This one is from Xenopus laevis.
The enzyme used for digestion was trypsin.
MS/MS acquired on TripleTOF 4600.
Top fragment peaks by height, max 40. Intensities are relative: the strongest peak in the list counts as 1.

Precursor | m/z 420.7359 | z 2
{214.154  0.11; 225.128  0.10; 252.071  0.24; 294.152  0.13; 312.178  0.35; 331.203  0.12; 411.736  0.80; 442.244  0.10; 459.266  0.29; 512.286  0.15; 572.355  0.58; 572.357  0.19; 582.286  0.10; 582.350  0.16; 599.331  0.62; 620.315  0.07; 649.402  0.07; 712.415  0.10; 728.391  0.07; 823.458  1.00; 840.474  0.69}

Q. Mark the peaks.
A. [(312.178, "y_2"), (512.286, "y_4"), (599.331, "y_5"), (712.415, "y_6"), (225.128, "b_2-NH3"), (214.154, "a_2"), (411.736, "prec-H2O^2"), (840.474, "prec")]

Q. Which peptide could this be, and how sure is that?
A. QLSSLHR
Certainty: 0.98